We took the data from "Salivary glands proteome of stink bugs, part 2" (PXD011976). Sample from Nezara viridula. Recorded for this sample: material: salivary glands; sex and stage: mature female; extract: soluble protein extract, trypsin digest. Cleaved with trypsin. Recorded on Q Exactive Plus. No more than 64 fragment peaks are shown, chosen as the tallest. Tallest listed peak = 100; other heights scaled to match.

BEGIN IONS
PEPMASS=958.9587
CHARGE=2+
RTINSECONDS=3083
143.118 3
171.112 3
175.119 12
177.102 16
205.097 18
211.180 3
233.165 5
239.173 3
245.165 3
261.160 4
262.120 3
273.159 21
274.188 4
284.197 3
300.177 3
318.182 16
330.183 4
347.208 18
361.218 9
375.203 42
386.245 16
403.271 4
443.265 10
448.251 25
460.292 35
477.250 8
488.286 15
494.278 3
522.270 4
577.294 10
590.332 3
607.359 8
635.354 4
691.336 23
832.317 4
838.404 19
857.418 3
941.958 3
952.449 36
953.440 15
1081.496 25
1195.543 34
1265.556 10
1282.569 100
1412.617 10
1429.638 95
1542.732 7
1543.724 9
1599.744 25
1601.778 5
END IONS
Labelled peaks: 1282.569 y11, 1429.638 y12, 375.203 b4, 952.449 y8, 460.292 a5, 1195.543 y10, 1599.744 y14, 1081.496 y9, 448.251 y4, 691.336 y6, 838.404 y7, 347.208 a4, 205.097 b2, 177.102 a2, 318.182 b3, 488.286 b5, 175.119 y1, 577.294 y5, 1412.617 y12-NH3, 1543.724 y13 isotope, 361.218 y3, 607.359 a6, 1542.732 y13, 233.165 FL-CO internal, 274.188 y2, 261.160 FL internal, 635.354 b6, 171.112 LG internal, 262.120 NF internal, 143.118 LG-CO internal, 284.197 LGL internal
Top candidate: GFLGLFSNENFNESSVR
Reliability: 0.99
Modifications: none
Elemental formula: C85H125N23O28
Monoisotopic mass: 1915.9064 Da
Share of listed intensity explained: 83%
Backbone bonds with an ion: 15 of 16
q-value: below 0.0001